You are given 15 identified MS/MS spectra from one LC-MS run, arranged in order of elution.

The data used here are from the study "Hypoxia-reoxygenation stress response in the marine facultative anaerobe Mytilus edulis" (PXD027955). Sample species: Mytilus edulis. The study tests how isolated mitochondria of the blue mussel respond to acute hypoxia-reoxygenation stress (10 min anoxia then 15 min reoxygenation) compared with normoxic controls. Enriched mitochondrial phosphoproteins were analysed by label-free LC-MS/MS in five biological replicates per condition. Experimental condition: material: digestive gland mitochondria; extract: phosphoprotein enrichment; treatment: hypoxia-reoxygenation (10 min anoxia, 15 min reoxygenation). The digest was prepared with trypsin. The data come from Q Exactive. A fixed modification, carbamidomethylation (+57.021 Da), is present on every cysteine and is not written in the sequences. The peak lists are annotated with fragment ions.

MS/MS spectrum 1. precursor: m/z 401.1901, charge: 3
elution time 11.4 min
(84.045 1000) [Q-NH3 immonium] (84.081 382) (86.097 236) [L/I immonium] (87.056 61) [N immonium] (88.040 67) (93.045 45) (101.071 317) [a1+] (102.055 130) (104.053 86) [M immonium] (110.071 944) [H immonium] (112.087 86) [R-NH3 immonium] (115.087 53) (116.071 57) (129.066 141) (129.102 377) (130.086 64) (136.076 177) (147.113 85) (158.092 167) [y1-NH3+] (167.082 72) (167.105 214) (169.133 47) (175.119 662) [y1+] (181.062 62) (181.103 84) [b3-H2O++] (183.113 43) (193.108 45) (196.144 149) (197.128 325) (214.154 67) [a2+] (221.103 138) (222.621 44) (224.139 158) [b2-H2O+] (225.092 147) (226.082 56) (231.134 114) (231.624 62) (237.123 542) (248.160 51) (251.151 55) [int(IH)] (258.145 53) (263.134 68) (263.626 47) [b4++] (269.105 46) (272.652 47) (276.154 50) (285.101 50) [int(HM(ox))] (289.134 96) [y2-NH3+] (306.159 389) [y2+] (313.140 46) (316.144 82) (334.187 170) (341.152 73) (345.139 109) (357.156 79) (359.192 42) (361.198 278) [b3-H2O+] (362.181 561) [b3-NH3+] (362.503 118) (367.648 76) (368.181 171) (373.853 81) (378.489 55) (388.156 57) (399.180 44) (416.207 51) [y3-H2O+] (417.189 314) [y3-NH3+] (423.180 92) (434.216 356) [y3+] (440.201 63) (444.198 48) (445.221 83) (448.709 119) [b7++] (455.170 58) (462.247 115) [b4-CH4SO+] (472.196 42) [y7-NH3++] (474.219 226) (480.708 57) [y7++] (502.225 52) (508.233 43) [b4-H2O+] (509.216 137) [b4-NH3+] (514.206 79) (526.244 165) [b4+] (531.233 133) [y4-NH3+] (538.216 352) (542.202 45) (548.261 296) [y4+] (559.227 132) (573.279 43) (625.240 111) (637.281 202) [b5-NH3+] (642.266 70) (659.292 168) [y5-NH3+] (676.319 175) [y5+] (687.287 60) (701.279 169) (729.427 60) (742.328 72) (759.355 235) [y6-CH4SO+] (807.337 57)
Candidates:
  QIHM(ox)QNQMR, 99%
Formula: C47H80N18O15S2; Calculated mass: 1200.5492 Da; Precursor neutral mass: 1200.548 Da

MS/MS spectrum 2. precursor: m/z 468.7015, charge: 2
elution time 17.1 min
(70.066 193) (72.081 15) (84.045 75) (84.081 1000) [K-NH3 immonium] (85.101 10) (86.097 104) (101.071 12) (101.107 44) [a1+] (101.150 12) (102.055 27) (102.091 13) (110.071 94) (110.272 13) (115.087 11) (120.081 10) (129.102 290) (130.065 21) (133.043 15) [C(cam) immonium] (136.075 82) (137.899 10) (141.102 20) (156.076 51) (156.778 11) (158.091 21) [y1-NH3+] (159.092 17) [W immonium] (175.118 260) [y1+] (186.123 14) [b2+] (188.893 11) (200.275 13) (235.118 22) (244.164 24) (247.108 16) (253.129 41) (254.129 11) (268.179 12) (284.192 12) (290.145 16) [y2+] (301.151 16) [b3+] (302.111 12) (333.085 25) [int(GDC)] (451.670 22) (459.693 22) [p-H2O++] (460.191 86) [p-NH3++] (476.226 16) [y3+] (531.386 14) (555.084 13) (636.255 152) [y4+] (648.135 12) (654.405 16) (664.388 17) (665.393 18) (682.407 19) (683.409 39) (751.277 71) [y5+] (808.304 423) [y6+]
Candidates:
  KGDCWDR, 99%
Formula: C38H57N13O13S; Calculated mass: 935.3920 Da; Precursor neutral mass: 935.388 Da

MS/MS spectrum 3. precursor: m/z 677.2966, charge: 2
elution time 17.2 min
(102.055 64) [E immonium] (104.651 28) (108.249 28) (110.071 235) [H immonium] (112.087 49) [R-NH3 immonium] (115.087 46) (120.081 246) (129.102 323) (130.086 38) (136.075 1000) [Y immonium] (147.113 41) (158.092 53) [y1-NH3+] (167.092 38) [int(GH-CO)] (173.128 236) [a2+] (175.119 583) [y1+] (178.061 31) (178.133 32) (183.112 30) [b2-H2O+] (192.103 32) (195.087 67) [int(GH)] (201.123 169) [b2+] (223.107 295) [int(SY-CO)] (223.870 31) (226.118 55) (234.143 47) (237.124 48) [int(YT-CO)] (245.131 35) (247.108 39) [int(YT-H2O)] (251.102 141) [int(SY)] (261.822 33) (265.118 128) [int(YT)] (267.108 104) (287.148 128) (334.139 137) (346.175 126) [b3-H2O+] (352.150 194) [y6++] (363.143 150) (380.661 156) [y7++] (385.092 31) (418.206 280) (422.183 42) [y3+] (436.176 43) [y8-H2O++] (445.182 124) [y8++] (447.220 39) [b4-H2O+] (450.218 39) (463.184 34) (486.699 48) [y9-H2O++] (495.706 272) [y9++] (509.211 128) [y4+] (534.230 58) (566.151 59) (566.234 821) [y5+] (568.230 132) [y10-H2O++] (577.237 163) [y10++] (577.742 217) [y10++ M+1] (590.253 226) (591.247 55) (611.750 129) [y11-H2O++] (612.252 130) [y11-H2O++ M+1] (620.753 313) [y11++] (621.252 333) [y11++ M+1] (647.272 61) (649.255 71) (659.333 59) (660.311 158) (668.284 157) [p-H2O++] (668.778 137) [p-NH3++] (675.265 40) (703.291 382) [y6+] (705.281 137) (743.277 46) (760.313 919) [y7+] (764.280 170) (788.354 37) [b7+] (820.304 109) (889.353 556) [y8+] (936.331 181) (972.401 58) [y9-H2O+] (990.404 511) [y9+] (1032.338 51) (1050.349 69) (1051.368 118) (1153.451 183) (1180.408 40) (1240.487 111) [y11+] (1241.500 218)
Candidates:
  ISYTEGHGSSCR, 99%
Formula: C54H84N18O21S; Calculated mass: 1352.5779 Da; Precursor neutral mass: 1352.579 Da

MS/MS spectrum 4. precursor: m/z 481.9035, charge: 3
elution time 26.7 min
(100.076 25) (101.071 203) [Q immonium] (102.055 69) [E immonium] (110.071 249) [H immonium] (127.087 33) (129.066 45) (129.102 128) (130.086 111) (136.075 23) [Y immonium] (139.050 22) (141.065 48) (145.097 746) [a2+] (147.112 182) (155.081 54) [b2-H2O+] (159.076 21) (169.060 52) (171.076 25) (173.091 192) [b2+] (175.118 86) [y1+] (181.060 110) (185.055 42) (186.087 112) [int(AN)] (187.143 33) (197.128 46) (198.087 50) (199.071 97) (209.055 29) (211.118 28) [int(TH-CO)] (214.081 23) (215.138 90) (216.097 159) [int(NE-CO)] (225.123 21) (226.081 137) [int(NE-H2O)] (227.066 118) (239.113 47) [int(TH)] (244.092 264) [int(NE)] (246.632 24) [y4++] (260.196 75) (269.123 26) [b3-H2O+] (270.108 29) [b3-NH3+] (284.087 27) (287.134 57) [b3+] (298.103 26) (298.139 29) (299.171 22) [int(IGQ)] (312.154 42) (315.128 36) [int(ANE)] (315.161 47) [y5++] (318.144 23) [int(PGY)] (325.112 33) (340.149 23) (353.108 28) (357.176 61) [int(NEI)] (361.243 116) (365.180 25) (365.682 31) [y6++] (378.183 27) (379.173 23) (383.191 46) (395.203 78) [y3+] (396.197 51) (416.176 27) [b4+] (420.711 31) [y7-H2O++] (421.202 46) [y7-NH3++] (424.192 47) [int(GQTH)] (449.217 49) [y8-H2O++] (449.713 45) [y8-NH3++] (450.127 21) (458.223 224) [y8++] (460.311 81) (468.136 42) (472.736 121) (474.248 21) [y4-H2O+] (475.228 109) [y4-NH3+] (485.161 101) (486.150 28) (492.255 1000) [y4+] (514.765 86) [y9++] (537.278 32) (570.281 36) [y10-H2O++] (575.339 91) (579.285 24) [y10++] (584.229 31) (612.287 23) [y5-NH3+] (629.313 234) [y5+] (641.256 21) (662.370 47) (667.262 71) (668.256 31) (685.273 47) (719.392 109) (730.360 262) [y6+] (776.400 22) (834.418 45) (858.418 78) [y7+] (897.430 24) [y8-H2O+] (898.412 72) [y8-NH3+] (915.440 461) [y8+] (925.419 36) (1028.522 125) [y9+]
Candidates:
  TANEIGQTHPGYR, 99%
Formula: C61H94N20O21; Calculated mass: 1442.6902 Da; Precursor neutral mass: 1442.689 Da

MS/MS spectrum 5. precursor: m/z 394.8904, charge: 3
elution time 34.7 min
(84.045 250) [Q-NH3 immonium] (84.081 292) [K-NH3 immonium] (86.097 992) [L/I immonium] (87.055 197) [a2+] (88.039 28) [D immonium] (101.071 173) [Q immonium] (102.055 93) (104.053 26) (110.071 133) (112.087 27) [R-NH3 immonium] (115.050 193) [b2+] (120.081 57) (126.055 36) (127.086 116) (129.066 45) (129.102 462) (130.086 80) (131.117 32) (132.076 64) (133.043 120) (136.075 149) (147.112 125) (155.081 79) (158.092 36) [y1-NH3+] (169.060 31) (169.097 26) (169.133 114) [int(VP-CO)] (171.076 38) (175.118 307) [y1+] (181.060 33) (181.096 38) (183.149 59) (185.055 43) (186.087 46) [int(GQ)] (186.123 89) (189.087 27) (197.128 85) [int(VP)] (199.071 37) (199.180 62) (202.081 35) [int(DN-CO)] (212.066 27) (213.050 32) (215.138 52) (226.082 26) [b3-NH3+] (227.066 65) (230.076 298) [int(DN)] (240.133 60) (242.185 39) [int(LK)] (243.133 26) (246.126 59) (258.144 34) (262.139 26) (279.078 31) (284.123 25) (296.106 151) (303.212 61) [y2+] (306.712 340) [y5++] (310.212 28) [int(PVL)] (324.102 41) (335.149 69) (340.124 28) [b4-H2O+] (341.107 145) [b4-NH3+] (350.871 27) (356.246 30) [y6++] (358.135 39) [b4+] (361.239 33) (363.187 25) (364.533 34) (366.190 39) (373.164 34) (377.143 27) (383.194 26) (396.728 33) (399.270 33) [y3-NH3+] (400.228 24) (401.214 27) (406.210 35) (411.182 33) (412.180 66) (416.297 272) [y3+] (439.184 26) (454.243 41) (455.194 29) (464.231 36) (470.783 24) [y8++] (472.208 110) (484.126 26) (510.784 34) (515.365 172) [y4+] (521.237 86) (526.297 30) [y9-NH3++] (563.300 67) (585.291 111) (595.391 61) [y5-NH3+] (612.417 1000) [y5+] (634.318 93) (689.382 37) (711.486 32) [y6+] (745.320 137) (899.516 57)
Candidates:
  GGQDNVPVLKR, 99%
Formula: C50H87N17O16; Calculated mass: 1181.6517 Da; Precursor neutral mass: 1181.649 Da

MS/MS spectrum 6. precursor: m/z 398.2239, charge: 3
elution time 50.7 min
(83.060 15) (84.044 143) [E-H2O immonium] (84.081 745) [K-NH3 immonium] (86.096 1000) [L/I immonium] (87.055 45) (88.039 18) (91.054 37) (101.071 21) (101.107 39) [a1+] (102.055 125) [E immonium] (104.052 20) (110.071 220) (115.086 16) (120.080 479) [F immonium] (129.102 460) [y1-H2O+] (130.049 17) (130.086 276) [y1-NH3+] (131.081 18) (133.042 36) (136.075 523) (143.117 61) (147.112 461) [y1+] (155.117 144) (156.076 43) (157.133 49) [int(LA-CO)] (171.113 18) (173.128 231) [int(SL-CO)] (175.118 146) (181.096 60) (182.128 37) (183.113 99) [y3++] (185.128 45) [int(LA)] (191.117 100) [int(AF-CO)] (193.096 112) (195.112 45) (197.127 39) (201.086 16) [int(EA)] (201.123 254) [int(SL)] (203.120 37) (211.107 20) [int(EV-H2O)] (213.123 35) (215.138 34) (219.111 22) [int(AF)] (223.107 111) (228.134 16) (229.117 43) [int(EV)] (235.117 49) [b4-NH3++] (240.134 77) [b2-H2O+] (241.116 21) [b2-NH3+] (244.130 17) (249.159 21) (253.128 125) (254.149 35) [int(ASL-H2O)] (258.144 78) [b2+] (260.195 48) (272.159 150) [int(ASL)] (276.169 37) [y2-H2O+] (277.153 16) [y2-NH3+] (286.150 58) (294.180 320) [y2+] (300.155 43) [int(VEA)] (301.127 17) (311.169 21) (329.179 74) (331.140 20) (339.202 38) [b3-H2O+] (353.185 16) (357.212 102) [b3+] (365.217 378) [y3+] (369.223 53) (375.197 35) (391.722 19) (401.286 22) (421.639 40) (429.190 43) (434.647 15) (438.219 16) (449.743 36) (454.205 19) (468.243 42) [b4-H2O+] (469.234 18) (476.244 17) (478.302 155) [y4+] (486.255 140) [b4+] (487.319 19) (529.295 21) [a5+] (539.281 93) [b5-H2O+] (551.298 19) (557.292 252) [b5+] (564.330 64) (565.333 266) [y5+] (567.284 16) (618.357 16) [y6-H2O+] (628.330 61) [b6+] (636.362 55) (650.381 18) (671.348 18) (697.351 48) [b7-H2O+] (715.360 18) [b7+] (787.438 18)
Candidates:
  KEVEAASLAFK, 99%
Formula: C54H89N13O17; Calculated mass: 1191.6499 Da; Precursor neutral mass: 1191.650 Da

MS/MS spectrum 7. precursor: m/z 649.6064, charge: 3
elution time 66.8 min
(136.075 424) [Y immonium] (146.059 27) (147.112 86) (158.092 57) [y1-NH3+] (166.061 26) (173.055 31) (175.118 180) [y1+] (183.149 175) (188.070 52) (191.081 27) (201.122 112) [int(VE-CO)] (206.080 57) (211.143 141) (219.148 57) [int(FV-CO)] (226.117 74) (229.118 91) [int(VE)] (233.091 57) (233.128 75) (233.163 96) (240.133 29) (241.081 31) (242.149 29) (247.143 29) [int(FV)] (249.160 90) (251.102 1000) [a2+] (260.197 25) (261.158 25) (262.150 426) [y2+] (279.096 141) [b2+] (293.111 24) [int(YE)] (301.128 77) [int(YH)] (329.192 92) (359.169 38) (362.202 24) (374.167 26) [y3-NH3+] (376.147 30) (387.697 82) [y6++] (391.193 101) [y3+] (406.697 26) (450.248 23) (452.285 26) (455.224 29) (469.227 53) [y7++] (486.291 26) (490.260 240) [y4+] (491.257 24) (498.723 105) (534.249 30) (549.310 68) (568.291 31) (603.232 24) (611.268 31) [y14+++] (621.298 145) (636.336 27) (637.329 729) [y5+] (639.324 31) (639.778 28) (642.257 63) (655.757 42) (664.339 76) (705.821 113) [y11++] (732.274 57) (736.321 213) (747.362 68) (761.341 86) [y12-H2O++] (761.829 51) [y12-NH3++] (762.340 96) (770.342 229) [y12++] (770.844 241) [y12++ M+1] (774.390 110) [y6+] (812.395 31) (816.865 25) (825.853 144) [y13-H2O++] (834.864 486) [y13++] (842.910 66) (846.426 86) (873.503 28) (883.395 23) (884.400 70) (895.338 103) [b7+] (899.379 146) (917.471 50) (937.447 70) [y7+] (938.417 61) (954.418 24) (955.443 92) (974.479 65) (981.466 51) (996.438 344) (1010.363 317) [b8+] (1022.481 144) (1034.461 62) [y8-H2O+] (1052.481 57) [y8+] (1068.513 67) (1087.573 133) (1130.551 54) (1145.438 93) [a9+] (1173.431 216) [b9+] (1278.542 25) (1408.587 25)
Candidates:
  DYEEDSRDYHFVESR, 99%
Formula: C83H115N23O32; Calculated mass: 1945.8078 Da; Precursor neutral mass: 1945.797 Da

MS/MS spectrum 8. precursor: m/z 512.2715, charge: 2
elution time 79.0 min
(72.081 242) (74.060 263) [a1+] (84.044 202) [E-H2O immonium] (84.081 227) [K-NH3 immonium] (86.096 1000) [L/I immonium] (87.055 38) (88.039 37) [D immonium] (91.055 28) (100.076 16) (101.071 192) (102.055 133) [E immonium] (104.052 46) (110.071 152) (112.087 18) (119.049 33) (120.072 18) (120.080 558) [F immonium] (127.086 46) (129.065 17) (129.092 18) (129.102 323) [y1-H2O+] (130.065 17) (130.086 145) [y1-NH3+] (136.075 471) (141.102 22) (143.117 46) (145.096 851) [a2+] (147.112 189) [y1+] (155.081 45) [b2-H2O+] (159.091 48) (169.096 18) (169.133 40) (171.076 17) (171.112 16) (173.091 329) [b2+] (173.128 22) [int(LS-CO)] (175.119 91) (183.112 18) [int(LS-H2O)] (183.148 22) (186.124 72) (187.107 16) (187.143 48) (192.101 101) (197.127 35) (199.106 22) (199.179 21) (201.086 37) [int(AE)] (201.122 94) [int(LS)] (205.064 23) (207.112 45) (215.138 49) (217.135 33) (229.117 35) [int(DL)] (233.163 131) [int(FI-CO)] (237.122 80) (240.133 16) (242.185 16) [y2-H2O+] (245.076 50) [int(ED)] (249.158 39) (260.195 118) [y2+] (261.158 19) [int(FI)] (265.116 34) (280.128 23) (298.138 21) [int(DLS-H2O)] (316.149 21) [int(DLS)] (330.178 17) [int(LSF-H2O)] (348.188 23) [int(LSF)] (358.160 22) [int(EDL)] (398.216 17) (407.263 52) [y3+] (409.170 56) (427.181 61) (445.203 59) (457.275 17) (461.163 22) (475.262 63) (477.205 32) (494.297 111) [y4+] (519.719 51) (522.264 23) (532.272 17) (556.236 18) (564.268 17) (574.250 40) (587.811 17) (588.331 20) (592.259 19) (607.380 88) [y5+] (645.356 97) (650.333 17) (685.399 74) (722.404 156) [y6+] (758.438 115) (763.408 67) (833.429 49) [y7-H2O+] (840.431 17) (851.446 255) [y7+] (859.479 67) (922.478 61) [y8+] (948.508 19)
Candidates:
  TAEDLSFIK, 99%
Formula: C46H74N10O16; Calculated mass: 1022.5284 Da; Precursor neutral mass: 1022.528 Da

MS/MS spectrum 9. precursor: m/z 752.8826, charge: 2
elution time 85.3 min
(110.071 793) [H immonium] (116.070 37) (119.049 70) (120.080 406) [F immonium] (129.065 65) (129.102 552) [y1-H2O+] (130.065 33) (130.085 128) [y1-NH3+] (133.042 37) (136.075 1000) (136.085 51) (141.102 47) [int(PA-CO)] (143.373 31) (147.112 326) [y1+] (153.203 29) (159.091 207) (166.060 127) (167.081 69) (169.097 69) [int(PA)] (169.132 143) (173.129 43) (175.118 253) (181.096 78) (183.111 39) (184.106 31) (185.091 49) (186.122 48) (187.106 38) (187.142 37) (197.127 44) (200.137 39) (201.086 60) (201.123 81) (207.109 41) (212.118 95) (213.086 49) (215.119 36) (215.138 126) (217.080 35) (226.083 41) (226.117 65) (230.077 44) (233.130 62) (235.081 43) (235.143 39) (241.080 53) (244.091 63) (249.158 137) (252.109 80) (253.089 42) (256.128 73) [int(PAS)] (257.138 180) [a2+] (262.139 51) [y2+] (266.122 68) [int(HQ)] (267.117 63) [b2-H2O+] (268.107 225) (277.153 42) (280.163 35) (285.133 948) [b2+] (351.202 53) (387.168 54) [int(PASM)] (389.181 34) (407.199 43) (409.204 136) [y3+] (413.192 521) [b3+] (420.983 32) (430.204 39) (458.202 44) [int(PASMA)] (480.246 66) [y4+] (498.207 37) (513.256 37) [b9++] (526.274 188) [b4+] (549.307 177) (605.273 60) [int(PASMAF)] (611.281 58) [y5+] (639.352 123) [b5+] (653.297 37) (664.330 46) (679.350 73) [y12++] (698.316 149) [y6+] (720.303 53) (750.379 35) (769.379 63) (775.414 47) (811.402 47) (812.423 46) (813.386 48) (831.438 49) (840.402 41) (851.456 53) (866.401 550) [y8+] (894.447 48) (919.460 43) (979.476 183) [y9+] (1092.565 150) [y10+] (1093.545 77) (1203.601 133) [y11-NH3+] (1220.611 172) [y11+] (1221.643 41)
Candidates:
  FHQLLPASMAFDK, 99%
Formula: C70H105N17O18S; Calculated mass: 1503.7544 Da; Precursor neutral mass: 1503.751 Da

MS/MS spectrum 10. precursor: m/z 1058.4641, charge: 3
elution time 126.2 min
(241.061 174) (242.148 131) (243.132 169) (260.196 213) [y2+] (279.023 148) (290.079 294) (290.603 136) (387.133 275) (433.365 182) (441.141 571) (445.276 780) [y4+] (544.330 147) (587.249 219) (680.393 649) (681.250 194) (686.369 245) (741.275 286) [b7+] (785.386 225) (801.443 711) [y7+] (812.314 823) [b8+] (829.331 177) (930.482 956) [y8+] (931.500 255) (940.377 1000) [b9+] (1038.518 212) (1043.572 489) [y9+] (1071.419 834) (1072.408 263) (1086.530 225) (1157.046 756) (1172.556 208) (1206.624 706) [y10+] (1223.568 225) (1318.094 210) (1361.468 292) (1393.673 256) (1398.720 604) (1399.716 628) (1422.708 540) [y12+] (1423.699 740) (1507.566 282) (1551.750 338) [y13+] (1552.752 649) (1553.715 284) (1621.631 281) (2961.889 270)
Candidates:
  TADSHNDAQM(ox)CDFLESEYLEEQVNAIK, 90%
Formula: C132H201N35O52S2; Calculated mass: 3172.3601 Da; Precursor neutral mass: 3172.370 Da

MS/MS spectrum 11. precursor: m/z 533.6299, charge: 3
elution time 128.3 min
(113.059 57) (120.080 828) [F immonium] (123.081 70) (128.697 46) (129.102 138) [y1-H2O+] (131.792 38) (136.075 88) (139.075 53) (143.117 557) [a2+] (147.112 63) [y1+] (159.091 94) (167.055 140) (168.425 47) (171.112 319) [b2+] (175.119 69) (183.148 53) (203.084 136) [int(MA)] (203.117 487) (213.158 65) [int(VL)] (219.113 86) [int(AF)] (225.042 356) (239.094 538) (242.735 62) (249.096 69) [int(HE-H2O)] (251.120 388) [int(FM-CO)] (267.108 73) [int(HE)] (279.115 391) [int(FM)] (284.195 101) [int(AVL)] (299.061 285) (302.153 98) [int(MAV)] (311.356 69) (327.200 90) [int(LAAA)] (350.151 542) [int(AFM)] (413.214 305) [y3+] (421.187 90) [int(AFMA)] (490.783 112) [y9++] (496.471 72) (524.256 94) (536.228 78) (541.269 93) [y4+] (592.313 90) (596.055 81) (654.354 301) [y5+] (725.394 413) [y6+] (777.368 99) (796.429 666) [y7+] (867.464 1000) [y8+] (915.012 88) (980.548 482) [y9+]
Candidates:
  VAFMAVLAAALQHEK, 99%
Formula: C73H119N19O19S; Calculated mass: 1597.8650 Da; Precursor neutral mass: 1597.868 Da

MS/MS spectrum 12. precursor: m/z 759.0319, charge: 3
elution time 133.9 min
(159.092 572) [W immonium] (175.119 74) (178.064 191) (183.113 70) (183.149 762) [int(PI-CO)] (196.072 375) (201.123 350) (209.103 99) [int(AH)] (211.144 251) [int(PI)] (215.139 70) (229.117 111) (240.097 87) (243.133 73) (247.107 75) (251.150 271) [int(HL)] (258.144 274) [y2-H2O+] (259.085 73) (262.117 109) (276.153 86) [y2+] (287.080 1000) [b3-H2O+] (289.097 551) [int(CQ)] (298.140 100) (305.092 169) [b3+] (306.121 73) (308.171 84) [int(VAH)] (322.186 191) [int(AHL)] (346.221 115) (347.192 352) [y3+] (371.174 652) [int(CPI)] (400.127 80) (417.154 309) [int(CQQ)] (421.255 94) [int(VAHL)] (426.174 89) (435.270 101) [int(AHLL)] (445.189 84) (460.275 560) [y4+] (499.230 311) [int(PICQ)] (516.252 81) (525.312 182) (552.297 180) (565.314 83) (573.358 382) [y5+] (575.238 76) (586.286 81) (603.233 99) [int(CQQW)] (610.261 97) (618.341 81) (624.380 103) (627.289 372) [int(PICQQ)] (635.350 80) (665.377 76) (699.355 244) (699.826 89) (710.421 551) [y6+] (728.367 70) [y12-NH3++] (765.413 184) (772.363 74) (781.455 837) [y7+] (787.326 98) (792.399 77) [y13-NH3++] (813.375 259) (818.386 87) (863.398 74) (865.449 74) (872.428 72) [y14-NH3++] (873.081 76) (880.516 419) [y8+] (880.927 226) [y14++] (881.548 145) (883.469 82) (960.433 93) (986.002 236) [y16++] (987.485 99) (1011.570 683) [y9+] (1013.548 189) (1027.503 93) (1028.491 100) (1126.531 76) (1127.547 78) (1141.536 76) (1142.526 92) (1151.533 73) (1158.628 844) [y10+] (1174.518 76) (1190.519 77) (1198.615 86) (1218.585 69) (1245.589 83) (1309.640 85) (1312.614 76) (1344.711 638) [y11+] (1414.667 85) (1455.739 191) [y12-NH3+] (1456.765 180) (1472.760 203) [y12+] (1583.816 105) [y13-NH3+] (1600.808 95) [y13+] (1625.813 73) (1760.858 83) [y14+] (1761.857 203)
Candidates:
  GSCPICQQWFMVAHLLAEK, 99%
Formula: C101H155N27O27S3; Calculated mass: 2274.0748 Da; Precursor neutral mass: 2274.074 Da

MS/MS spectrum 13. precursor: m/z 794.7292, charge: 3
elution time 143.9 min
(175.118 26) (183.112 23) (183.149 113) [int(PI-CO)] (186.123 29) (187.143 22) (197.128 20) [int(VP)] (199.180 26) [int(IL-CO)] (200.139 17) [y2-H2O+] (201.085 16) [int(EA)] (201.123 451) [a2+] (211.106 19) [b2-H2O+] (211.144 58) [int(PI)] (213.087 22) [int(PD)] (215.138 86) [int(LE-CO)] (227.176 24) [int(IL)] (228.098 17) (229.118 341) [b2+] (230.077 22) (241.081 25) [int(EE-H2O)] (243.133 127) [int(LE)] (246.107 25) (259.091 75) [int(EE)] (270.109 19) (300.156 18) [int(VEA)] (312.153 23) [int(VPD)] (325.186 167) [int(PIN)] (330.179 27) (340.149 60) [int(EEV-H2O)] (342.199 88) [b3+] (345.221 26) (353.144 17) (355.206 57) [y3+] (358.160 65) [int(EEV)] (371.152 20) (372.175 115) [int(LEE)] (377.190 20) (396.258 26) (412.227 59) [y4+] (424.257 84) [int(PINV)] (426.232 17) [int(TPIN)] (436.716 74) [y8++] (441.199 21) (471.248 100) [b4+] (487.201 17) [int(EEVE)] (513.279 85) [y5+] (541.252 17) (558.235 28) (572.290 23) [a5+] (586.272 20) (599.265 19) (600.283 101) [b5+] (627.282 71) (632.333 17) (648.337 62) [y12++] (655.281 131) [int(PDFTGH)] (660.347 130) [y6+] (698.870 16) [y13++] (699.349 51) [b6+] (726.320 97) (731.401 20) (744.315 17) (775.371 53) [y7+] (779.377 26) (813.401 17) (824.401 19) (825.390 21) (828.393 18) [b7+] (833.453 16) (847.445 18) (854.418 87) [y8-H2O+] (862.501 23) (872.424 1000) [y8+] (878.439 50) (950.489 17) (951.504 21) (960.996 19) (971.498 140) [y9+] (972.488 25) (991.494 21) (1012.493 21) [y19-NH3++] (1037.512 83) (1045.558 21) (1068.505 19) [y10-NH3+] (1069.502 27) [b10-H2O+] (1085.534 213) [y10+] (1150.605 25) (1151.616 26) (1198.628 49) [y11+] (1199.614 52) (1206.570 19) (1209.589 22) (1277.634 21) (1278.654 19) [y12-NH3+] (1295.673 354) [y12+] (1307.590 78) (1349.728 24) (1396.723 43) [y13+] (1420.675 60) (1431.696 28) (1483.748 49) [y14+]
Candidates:
  DILEEVEASTPINVPDFTGHAK, 99%
Formula: C105H164N26O37; Calculated mass: 2381.1751 Da; Precursor neutral mass: 2381.166 Da

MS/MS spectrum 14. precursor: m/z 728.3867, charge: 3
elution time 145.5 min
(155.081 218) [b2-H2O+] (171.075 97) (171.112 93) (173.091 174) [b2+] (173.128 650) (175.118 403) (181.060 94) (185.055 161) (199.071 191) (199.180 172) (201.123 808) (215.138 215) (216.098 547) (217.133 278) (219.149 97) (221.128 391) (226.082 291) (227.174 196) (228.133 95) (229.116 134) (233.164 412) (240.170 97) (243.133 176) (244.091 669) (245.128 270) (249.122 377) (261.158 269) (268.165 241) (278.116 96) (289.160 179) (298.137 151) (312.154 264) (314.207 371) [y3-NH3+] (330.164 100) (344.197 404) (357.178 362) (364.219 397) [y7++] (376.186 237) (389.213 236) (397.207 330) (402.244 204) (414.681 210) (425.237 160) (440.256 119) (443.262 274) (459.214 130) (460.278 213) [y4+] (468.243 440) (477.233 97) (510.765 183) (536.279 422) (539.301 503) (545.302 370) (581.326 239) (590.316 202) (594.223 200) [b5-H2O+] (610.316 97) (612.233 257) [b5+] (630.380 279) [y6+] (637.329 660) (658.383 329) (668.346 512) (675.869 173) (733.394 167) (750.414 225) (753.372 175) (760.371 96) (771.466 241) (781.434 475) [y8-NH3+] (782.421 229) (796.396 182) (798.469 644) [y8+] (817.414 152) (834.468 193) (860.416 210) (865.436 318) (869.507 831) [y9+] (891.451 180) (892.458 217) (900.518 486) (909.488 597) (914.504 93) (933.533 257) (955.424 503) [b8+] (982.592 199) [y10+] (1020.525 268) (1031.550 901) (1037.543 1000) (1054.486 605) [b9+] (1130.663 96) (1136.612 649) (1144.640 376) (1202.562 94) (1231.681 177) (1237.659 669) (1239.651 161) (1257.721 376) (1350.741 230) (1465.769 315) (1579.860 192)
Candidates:
  TAEYM(ox)PFVVFIAAPGIEALK, 99%
Formula: C104H159N21O28S; Calculated mass: 2182.1384 Da; Precursor neutral mass: 2182.138 Da

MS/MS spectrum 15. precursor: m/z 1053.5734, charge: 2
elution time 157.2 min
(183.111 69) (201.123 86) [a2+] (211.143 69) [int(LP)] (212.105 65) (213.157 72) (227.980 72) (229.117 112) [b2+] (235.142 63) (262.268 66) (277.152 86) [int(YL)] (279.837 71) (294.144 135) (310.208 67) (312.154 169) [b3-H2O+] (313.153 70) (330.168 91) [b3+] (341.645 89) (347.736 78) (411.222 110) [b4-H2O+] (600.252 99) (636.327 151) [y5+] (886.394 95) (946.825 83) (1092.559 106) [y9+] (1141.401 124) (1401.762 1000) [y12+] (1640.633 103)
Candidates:
  EVTVYLPLVEEVVNDFIK, 90%
Formula: C99H156N20O30; Calculated mass: 2105.1296 Da; Precursor neutral mass: 2105.132 Da